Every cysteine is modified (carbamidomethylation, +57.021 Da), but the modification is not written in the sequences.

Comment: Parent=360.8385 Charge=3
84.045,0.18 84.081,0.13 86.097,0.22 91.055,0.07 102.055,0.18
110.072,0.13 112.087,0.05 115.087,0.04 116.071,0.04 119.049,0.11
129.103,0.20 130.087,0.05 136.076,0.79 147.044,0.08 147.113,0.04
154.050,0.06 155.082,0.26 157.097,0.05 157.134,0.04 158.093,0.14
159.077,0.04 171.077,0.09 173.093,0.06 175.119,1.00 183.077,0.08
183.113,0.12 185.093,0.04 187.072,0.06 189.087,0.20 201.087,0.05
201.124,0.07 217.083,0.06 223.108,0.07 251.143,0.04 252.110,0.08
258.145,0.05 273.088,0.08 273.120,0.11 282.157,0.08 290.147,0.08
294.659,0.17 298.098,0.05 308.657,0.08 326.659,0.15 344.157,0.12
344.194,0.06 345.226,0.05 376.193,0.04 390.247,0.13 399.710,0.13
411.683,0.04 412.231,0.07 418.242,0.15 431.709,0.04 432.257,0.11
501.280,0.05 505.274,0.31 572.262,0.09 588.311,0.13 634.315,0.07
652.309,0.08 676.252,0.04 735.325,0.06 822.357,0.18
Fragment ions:
175.119 y(1)
290.147 y(2)
418.242 y(3)
652.309 y(5)
326.659 y(5)++
376.193 y(6)++
201.087 b(2)
158.093 y(1)-NH3
273.120 y(2)-NH3
501.280 y(4)-CH4SO
588.311 y(5)-CH4SO
294.659 y(5)-CH4SO++
344.194 y(6)-CH4SO++
431.709 y(7)-H2O++
183.077 b(2)-H2O
102.055 a(1)
173.093 a(2)
84.045 Imm-E-H2O
84.081 Imm-K-NH3
112.087 Imm-R-NH3
Candidate peptides:
1. EAEVSM[Oxidation]KDR [99%]
PTMs: oxidation on M6; Backbone bonds with an ion: 6 of 8; Order not shown by the fragments: E1-A2, S5-M6

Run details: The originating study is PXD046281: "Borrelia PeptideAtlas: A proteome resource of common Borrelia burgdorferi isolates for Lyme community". Taxonomy: Borreliella burgdorferi. Cultured spirochetes; membrane proteins enriched by surface biotinylation, total proteome fractionated by high pH reversed-phase chromatography; tryptic digests analysed by LC-MS/MS (Q Exactive and other instruments). Sample conditions: run type: fraction series; strain: B31-5A4; extract: total proteome, high pH reversed-phase fractionation; fraction: fraction 4.